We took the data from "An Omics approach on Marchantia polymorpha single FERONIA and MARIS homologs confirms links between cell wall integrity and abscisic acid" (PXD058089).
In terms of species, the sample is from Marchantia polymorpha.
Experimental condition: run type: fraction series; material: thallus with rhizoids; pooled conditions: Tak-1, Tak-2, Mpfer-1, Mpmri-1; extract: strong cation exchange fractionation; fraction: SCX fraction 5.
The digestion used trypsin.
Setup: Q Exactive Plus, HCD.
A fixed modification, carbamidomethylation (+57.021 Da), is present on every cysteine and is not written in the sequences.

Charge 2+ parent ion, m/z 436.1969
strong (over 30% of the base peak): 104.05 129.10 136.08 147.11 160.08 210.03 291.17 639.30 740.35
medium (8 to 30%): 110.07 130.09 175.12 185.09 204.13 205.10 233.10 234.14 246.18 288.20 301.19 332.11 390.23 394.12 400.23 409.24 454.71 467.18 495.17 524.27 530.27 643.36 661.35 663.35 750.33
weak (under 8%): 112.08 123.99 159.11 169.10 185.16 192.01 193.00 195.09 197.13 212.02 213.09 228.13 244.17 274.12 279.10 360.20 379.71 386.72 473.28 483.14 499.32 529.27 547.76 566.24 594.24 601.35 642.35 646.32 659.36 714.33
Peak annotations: [(147.11, "y1"), (246.18, "y2"), (409.24, "y3"), (524.27, "y4"), (639.30, "y5"), (740.35, "y6"), (233.10, "b2"), (129.10, "y1-H2O"), (130.09, "y1-NH3"), (205.10, "a2"), (332.11, "internal TDD"), (394.12, "internal DDY"), (495.17, "internal TDDY"), (104.05, "immonium M"), (136.08, "immonium Y")]
Best hit: MTDDYVK - 0.99
Theoretical neutral mass: 870.3793 Da; Error: -0.1 ppm; Bonds covered: 6 of 6